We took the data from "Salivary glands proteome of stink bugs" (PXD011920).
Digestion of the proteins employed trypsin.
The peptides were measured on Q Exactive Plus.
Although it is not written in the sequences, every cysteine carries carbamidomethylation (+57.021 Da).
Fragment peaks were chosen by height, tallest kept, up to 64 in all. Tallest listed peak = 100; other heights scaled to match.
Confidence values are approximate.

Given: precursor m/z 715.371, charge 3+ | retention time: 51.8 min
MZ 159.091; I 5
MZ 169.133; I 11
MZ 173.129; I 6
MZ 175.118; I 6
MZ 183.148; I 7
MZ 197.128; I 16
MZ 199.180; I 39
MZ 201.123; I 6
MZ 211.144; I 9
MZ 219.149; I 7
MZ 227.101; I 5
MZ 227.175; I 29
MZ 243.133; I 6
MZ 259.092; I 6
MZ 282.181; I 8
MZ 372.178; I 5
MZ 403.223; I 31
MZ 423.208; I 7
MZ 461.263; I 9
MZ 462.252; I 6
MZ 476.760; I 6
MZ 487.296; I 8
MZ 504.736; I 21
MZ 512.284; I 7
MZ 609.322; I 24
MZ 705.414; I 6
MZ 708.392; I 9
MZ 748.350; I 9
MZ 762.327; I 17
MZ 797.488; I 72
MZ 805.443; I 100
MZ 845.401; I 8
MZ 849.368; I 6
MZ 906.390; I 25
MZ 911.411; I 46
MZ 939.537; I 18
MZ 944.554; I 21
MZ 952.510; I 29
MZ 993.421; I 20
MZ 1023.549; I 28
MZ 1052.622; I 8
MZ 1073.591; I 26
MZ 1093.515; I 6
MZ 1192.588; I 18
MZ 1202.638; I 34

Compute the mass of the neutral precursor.
Taking the proton mass 1.00728 off the m/z and then multiplying by 3 gives 2143.091 Da.

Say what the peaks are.
462.25: y4 | 609.32: y5 +F | 708.39: y6 +V | 805.44: y7 +P | 403.22: y7^2+ | 952.51: y8 +F | 476.76: y8^2+ | 1023.55: y9 +A | 512.28: y9^2+ | 748.35: b6 | 911.41: b7 +Y | 504.74: b8^2+ +P | 1192.59: b10 +LA | 219.15: a2 | 169.13: int(PV-CO) | 183.15: int(PL-CO) | 197.13: int(PV) | 211.14: int(PL) | 259.09: int(EE) | 282.18: int(PLA)

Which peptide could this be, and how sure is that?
{"VFDKEEYPLAFPVFSVEK": "secure"}